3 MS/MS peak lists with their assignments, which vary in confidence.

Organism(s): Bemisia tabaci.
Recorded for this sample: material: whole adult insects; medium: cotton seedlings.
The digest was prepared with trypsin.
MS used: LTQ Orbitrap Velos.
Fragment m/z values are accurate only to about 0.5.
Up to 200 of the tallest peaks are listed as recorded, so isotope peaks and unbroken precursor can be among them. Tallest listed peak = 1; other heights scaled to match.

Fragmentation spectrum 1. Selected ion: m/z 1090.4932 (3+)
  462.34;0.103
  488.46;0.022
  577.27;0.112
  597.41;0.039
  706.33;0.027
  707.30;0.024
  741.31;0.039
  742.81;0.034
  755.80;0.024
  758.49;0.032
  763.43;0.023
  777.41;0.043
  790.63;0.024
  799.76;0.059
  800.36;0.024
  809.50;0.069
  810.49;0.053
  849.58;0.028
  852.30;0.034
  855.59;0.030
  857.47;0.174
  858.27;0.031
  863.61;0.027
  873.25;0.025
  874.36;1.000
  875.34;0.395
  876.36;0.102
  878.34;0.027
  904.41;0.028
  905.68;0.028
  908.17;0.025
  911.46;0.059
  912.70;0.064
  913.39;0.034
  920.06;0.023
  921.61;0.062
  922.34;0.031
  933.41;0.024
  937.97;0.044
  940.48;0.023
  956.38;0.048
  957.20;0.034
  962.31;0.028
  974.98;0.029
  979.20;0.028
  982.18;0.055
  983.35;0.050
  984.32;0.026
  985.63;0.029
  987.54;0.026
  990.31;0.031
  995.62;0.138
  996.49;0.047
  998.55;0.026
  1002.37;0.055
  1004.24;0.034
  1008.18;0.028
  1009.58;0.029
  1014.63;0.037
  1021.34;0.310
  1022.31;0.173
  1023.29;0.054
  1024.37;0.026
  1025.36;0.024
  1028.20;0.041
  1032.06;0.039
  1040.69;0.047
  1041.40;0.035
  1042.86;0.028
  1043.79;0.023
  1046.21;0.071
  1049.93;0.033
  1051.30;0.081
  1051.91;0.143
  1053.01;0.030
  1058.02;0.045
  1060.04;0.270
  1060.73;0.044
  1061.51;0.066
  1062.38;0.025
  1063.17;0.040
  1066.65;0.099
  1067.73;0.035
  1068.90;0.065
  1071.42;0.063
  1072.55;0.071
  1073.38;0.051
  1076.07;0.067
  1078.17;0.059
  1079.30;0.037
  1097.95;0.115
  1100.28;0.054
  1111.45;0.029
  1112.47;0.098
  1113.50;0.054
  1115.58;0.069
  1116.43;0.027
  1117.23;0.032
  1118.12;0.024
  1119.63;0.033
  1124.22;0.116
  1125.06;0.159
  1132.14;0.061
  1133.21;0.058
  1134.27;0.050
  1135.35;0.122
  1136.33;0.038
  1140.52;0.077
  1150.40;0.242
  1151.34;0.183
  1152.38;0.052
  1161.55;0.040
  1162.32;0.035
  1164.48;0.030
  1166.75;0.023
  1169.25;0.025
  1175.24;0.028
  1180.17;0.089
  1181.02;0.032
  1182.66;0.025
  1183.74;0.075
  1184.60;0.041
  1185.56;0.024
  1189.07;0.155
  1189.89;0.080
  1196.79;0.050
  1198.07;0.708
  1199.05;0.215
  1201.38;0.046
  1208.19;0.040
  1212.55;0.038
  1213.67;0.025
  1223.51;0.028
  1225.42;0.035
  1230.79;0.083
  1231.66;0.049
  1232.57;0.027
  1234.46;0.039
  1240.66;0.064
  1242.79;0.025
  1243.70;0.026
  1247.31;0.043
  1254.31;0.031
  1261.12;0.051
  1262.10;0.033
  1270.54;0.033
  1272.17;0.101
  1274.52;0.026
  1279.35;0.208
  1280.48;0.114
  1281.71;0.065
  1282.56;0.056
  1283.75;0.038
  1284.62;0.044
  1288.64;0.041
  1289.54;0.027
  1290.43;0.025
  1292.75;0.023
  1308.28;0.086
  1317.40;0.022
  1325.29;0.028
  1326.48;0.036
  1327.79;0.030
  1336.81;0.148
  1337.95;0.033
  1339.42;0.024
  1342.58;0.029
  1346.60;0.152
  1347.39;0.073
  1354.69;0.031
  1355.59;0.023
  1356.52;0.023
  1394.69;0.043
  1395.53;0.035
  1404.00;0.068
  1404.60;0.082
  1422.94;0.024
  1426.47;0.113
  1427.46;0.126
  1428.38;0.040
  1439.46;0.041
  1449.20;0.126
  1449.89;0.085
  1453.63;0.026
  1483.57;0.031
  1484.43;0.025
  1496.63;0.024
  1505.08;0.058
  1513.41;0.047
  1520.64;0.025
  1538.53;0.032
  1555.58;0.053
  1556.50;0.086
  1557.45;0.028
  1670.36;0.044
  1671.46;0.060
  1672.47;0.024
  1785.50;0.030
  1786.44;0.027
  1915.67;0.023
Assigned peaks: 462.34 [y3] | 577.27 [y4] | 874.36 [y7] | 1021.34 [y8] | 1150.40 [y9] | 1279.35 [y10] | 1426.47 [y11] | 1555.58 [y12] | 1230.79 [y20++] | 1336.81 [y22++] | 1449.20 [y24++] | 1051.91 [y26+++] | 956.38 [b8] | 1112.47 [b10] | 1483.57 [b13] | 857.47 [b15++] | 995.62 [b17++] | 1060.04 [b18++] | 1124.22 [b19++] | 1198.07 [b20++] | 1346.60 [b23++] | 1404.60 [b24++] | 1189.07 [b20-H2O++] | 875.34 [y7 isotope] | 957.20 [b8 isotope] | 1113.50 [b10 isotope] | 1151.34 [y9 isotope] | 1280.48 [y10 isotope] | 1427.46 [y11 isotope] | 1484.43 [b13 isotope]
Assignment: DKQPKPDFGVLEEDDEFEEFPAEDWTR at M+1 - confident, 99%

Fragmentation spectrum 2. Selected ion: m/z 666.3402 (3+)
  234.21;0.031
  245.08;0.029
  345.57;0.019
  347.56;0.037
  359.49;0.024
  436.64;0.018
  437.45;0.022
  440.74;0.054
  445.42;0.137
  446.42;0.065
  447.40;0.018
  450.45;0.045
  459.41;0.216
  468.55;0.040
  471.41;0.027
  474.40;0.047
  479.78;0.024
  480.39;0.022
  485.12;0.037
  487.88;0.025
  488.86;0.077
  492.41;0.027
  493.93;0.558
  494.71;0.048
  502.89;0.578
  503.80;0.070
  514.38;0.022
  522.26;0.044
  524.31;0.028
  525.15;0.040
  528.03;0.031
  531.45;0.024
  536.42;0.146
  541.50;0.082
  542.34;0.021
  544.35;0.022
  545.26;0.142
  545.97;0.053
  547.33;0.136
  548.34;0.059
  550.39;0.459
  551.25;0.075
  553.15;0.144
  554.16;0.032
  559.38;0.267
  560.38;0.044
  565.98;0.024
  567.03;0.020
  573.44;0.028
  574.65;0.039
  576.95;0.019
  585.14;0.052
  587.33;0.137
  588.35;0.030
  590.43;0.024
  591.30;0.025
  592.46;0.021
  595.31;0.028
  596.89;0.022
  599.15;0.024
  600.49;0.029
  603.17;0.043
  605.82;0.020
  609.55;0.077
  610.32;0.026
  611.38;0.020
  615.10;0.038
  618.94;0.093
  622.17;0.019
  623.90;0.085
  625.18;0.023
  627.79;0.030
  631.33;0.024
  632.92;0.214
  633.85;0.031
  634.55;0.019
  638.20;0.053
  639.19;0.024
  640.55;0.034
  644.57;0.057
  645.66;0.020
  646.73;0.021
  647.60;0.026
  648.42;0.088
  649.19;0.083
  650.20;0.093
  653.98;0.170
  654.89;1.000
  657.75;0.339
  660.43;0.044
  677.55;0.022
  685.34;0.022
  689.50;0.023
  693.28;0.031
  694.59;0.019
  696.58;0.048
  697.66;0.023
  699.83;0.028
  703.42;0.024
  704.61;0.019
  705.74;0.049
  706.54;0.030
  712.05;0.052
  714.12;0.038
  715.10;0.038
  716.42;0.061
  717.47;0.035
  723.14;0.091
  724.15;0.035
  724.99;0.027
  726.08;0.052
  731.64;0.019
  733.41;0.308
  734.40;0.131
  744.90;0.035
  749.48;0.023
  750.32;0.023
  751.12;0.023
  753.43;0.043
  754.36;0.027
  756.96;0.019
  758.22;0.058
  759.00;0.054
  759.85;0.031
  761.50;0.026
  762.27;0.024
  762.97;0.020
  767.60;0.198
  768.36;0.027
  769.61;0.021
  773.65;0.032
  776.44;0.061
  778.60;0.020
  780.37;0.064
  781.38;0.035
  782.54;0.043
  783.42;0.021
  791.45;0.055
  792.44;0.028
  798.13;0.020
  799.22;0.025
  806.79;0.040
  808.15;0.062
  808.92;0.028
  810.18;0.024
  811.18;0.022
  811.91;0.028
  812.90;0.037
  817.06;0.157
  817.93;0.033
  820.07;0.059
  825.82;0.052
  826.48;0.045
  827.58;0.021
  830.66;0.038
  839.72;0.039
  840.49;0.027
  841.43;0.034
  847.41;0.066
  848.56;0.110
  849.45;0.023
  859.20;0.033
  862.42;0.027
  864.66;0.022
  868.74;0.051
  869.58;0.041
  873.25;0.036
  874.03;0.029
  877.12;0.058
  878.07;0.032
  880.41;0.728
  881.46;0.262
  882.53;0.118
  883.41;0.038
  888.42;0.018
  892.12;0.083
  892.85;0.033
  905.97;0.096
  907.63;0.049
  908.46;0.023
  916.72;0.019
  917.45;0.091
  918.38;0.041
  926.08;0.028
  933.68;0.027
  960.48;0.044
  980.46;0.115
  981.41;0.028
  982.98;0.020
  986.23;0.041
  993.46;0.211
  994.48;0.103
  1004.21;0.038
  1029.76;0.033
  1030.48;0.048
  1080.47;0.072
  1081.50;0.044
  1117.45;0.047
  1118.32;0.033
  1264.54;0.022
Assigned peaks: 547.33 [y5] | 733.41 [y6] | 880.41 [y7] | 993.46 [y8] | 723.14 [y12++] | 848.56 [y15++] | 245.08 [b2] | 553.15 [b6] | 780.37 [b8] | 459.41 [b9++] | 502.89 [b10++] | 1117.45 [b11] | 559.38 [b11++] | 1264.54 [b12] | 632.92 [b12++] | 493.93 [b10-H2O++] | 550.39 [b11-H2O++] | 623.90 [b12-H2O++] | 817.06 [b15-H2O++] | 657.75 [y11-H2O++ or y11-NH3++] | 548.34 [y5 isotope] | 554.16 [b6 isotope] | 734.40 [y6 isotope] | 781.38 [b8 isotope] | 881.46 [y7 isotope] | 994.48 [y8 isotope] | 1118.32 [b11 isotope]
Assignment: FN(-17.03)GGGHINHSIFWTVLSK - leaning, 70% / none of these - doubtful, 30%

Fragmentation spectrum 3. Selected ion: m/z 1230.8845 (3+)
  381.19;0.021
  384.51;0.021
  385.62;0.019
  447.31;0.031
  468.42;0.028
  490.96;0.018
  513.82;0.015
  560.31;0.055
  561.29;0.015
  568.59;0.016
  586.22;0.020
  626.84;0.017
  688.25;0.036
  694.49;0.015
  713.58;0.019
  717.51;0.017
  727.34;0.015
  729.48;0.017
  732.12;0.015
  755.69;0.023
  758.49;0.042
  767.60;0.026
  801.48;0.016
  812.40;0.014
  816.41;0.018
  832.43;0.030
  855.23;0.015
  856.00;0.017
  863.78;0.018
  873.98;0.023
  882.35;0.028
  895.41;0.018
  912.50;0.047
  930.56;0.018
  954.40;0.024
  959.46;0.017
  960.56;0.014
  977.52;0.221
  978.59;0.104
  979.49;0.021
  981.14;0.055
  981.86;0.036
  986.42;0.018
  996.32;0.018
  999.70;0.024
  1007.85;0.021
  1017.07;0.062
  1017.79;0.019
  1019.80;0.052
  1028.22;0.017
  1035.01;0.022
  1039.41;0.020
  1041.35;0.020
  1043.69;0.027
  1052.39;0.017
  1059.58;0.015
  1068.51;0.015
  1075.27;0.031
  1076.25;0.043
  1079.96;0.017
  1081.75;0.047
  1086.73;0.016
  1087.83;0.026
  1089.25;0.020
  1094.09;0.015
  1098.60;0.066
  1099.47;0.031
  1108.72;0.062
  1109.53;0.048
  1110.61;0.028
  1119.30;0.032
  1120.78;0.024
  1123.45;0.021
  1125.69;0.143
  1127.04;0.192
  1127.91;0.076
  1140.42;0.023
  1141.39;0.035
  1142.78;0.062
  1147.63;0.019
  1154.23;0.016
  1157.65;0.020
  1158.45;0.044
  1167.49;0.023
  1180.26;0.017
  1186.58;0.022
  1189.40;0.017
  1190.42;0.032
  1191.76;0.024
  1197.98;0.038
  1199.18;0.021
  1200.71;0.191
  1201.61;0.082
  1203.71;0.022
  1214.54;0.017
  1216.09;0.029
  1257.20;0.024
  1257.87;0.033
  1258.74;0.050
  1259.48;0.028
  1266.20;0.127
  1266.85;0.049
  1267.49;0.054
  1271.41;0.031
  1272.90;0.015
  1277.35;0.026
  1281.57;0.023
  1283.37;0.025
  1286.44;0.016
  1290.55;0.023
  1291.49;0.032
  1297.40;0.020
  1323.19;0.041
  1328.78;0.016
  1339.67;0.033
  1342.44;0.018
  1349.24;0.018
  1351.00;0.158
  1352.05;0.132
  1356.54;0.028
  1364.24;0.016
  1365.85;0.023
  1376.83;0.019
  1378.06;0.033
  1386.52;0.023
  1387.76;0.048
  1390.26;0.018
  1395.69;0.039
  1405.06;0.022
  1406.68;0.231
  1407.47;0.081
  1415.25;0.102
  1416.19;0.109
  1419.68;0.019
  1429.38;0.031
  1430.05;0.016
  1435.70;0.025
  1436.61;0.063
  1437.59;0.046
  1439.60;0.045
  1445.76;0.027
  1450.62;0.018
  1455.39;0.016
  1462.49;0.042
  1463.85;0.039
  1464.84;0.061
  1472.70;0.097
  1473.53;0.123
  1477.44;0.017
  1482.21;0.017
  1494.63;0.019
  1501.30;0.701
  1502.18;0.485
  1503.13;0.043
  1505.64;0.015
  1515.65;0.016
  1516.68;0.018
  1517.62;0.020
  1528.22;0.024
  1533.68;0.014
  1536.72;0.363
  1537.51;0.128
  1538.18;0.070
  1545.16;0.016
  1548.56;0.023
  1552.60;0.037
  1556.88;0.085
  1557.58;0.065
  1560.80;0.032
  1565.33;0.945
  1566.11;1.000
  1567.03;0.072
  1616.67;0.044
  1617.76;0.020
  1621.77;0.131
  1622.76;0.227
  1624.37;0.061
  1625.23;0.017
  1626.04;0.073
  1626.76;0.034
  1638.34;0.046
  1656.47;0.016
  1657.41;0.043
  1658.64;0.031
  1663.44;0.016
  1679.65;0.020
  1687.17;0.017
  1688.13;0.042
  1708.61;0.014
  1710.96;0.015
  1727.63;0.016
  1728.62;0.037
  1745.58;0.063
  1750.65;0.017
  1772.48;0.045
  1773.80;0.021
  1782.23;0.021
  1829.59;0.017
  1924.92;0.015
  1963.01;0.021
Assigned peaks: 468.42 [y4] | 767.60 [y7] | 977.52 [y9] | 1108.72 [y10] | 1616.67 [y14] | 1017.07 [y18++] | 1098.60 [y19++] | 1127.04 [y20++] | 1200.71 [y21++] | 1266.20 [y22++] | 1351.00 [y24++] | 1415.25 [y25++] | 1472.70 [y26++] | 1501.30 [y27++] | 1536.72 [y28++] | 1565.33 [y29++] | 1621.77 [y30++] | 560.31 [b5] | 688.25 [b7] | 1158.45 [b12] | 1436.61 [b14] | 561.29 [b5 isotope] | 978.59 [y9 isotope] | 1109.53 [y10 isotope] | 1437.59 [b14 isotope] | 1617.76 [y14 isotope]
Assignment: AEDMIGAGDQGLMFGYATDETEEC(+45.99)MPLTVVLAHK at M+2 - confident, 99%